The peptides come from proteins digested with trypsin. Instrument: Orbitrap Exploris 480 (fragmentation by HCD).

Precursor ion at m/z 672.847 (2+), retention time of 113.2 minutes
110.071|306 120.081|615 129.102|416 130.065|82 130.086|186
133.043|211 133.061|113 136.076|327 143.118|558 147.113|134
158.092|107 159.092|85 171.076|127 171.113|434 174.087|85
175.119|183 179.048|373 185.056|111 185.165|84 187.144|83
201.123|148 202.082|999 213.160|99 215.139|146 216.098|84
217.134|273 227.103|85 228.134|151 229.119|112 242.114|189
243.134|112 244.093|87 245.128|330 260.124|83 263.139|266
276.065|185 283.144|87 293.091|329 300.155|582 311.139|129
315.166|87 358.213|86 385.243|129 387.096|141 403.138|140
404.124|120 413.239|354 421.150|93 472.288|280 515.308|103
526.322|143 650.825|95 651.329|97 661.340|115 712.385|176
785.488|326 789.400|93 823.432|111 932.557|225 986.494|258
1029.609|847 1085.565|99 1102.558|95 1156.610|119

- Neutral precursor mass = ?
  First m/z − 1.00728, then × 2: 1343.679 Da.

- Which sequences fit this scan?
  AVELLADIVQNC[+57.0215] [99%]

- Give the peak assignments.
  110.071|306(unassigned) 120.081|615(unassigned) 129.102|416(unassigned) 130.065|82(unassigned) 130.086|186(unassigned)
133.043|211(imm(C(cam))) 133.061|113(unassigned) 136.076|327(unassigned) 143.118|558(a2) 147.113|134(unassigned)
158.092|107(unassigned) 159.092|85(unassigned) 171.076|127(unassigned) 171.113|434(b2) 174.087|85(unassigned)
175.119|183(unassigned) 179.048|373(y1) 185.056|111(unassigned) 185.165|84(unassigned) 187.144|83(unassigned)
201.123|148(unassigned) 202.082|999(unassigned) 213.160|99(unassigned) 215.139|146(unassigned) 216.098|84(unassigned)
217.134|273(unassigned) 227.103|85(unassigned) 228.134|151(unassigned) 229.119|112(unassigned) 242.114|189(unassigned)
243.134|112(unassigned) 244.093|87(unassigned) 245.128|330(unassigned) 260.124|83(unassigned) 263.139|266(unassigned)
276.065|185(y2-NH3) 283.144|87(unassigned) 293.091|329(y2) 300.155|582(b3) 311.139|129(unassigned)
315.166|87(unassigned) 358.213|86(unassigned) 385.243|129(a4) 387.096|141(unassigned) 403.138|140(y3-H2O)
404.124|120(y3-NH3) 413.239|354(b4) 421.150|93(y3) 472.288|280(unassigned) 515.308|103(unassigned)
526.322|143(b5) 650.825|95(unassigned) 651.329|97(unassigned) 661.340|115(unassigned) 712.385|176(b7)
785.488|326(unassigned) 789.400|93(unassigned) 823.432|111(unassigned) 932.557|225(unassigned) 986.494|258(unassigned)
1029.609|847(unassigned) 1085.565|99(unassigned) 1102.558|95(unassigned) 1156.610|119(unassigned)

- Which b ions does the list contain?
  b2, b3, b4, b5 and b7.